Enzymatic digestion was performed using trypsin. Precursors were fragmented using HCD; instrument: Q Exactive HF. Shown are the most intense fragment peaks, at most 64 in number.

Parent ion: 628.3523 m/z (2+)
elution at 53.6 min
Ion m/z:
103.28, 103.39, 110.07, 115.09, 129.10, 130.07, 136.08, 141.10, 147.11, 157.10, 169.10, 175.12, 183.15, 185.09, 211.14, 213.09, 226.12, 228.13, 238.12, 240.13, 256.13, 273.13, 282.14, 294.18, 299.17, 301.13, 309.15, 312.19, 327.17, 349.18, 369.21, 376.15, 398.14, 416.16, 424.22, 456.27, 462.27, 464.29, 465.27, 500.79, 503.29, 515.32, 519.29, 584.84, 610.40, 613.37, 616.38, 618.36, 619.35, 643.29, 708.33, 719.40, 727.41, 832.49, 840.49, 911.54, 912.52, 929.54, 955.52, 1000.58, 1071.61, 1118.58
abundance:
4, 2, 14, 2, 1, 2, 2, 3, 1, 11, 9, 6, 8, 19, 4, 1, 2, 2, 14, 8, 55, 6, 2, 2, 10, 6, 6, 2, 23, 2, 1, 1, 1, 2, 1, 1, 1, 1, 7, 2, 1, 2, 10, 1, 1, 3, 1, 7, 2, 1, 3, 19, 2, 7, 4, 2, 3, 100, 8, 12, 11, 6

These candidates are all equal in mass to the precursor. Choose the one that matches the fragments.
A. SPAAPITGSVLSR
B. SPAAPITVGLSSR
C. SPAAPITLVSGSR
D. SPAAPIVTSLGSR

B, namely SPAAPITVGLSSR.

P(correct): 0.99
Explained peaks: 141.10 internal-PA-CO; 157.10 a2; 169.10 internal-PA; 175.12 y1; 183.15 internal-PI-CO; 185.09 b2; 211.14 internal-PI; 228.13 a3; 238.12 b3-H2O; 240.13 internal-PAA; 256.13 b3; 294.18 internal-PIT-H2O; 299.17 a4; 309.15 b4-H2O; 312.19 internal-PIT; 327.17 b4; 349.18 y3; 424.22 b5; 456.27 y9-H2O++; 462.27 y4; 465.27 y9++; 500.79 y10++; 519.29 y5; 584.84 y12++; 618.36 y6; 619.35 prec-H2O++; 719.40 y7; 832.49 y8; 911.54 y9-H2O; 912.52 y9-NH3; 929.54 y9; 1000.58 y10; 1071.61 y11
Probably mixed in: HYDINPIIDR (2+, m/z 628.32): 301.13 b2; 416.16 b3; 613.37 y5; 643.29 b5; 727.41 y6; 840.49 y7; 955.52 y8; 1118.58 y9